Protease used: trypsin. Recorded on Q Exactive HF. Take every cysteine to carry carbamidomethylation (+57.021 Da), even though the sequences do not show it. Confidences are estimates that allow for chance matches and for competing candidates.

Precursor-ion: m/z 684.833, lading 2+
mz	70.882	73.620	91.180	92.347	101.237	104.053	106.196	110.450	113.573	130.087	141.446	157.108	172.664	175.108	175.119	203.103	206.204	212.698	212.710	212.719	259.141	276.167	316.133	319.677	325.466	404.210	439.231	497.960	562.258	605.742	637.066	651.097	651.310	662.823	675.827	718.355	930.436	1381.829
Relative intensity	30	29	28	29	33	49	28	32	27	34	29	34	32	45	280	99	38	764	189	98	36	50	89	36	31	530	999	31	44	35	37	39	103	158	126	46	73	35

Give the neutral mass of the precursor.
Applying (m/z − 1.00728) × 2 yields 1367.651 Da.

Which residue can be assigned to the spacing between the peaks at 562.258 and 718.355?
A difference of 156.097 is observed; it matches arginine (R), residue mass 156.101.

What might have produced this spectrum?
TTMIDRPDYTR (prob. 99%)

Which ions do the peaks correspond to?
104.053 imm(M) | 157.108 y1-H2O | 175.108 a2 | 175.119 y1 | 203.103 b2 | 259.141 y2-NH3 | 276.167 y2 | 316.133 b3-H2O | 404.210 y6 2+ | 439.231 y3 | 562.258 b5 | 651.310 y5 | 675.827 precursor-H2O 2+ | 718.355 b6 | 930.436 b8